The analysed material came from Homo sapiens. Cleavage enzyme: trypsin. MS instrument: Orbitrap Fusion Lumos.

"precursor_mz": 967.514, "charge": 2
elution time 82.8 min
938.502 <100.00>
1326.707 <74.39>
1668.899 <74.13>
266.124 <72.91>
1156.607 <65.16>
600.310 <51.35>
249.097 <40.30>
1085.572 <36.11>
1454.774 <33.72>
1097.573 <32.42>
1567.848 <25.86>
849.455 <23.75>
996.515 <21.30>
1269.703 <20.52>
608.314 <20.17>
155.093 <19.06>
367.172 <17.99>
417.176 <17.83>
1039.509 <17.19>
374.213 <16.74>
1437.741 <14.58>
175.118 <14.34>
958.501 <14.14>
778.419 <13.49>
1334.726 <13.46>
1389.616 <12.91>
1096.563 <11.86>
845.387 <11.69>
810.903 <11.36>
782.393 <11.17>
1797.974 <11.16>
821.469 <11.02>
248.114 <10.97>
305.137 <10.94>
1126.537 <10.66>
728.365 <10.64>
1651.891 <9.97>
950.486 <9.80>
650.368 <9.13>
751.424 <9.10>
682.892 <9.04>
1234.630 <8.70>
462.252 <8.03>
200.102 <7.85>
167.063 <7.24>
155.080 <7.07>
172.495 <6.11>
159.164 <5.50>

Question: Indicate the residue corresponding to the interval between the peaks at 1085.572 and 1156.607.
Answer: Delta = 71.035; match: alanine (A) (residue mass 71.037).

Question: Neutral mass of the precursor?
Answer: Taking the proton mass 1.00728 off the m/z and then multiplying by 2 gives 1933.013 Da.

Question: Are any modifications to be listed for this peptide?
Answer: None.

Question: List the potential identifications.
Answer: {"HQTLQGLAFPLQPEAQR": "99%"}

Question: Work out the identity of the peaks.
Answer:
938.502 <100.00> [y8]
1326.707 <74.39> [y12]
1668.899 <74.13> [y15]
266.124 <72.91> [b2]
1156.607 <65.16> [y10]
600.310 <51.35> [y5]
249.097 <40.30> [b2-NH3]
1085.572 <36.11> [y9]
1454.774 <33.72> [y13]
1097.573 <32.42> [?]
1567.848 <25.86> [y14]
849.455 <23.75> [b8]
996.515 <21.30> [b9]
1269.703 <20.52> [y11]
608.314 <20.17> [b5]
155.093 <19.06> [?]
367.172 <17.99> [b3]
417.176 <17.83> [?]
1039.509 <17.19> [?]
374.213 <16.74> [y3]
1437.741 <14.58> [y13-NH3]
175.118 <14.34> [y1]
958.501 <14.14> [precursor-H2O²⁺]
778.419 <13.49> [b7]
1334.726 <13.46> [b12]
1389.616 <12.91> [?]
1096.563 <11.86> [?]
845.387 <11.69> [?]
810.903 <11.36> [?]
782.393 <11.17> [?]
1797.974 <11.16> [?]
821.469 <11.02> [?]
248.114 <10.97> [b2-H2O]
305.137 <10.94> [?]
1126.537 <10.66> [?]
728.365 <10.64> [y6]
1651.891 <9.97> [y15-NH3]
950.486 <9.80> [?]
650.368 <9.13> [?]
751.424 <9.10> [?]
682.892 <9.04> [?]
1234.630 <8.70> [?]
462.252 <8.03> [?]
200.102 <7.85> [int. AQ]
167.063 <7.24> [?]
155.080 <7.07> [?]
172.495 <6.11> [?]
159.164 <5.50> [?]